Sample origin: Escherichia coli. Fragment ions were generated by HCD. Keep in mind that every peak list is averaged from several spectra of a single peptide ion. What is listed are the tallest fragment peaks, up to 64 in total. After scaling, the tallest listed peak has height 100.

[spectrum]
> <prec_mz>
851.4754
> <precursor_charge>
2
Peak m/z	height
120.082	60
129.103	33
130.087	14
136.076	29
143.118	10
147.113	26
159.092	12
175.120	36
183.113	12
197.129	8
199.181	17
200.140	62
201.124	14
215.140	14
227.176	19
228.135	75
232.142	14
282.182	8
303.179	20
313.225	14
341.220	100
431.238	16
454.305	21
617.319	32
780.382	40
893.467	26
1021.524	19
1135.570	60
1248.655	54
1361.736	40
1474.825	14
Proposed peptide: NLLLLNQLYWQAGR
Confidence: near certain, 99%
Modified residues: none
Matched intensity: 78%
From protein: HTH-type transcriptional regulator MalT (malT, P06993)
Order not shown by the fragments: N1-L2
Ions assigned:
  341.220 b3
  228.135 b2
  200.140 a2
  1135.570 y9
  1248.655 y10
  1361.736 y11
  780.382 y6
  175.120 y1
  617.319 y5
  136.076 immonium Y
  893.467 y7
  454.305 b4
  303.179 y3
  1021.524 y8
  227.176 int(LL)
  199.181 int(LL-28)
  431.238 y4
  1474.825 y12
  313.225 a3
  232.142 y2
  159.092 immonium W